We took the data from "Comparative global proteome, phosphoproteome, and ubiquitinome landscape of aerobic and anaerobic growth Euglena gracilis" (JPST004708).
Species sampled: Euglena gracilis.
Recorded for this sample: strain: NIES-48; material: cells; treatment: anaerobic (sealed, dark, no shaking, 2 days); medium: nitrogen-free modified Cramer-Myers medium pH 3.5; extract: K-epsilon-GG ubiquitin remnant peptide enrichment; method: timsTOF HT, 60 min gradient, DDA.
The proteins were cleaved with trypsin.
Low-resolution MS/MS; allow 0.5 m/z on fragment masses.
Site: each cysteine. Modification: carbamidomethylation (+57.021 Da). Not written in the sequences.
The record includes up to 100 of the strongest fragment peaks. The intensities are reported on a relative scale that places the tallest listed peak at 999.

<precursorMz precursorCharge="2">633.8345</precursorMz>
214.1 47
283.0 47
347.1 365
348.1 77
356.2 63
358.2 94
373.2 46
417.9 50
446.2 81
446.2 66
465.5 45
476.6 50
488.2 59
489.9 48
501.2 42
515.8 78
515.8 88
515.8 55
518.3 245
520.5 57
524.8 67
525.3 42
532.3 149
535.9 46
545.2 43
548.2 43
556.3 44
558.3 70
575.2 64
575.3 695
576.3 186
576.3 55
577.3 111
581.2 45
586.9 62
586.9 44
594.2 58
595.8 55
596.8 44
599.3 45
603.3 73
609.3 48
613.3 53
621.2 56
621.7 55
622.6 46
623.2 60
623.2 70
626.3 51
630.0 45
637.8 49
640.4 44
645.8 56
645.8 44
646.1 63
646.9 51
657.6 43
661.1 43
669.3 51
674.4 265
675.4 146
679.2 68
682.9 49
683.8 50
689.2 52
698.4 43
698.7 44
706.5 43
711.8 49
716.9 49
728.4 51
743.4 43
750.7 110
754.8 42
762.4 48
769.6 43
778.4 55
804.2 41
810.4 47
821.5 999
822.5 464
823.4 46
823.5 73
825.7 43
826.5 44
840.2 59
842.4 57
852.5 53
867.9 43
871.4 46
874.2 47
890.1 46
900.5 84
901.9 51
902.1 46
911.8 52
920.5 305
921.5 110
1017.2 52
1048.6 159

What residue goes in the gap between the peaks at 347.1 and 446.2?
With a residue mass of 99.1, valine (V) matches the gap of 99.1.

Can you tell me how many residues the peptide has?
Residue count: 11.

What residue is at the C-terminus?
Arginine, symbol R.

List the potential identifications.
SMQVFVGPFVR
P(correct): 0.99

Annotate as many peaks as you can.
y4 = 518.3, y5 = 575.3, y6 = 674.4, y7 = 821.5, y8 = 920.5, y9 = 1048.6, b3 = 347.1, b4 = 446.2, y4-17 = 501.2, y5-17 = 558.3, y5+i = 576.3, y6+i = 675.4, y7+i = 822.5, y8+i = 921.5

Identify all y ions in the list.
y4, y5, y6, y7, y8 and y9.

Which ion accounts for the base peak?
The ion observed at m/z 821.5 is y7. It represents the last 7 residues (FVGPFVR), charge 1+.

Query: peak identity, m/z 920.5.
For m/z 920.5, the assignment is y8: the last 8 residues (VFVGPFVR), charge 1+.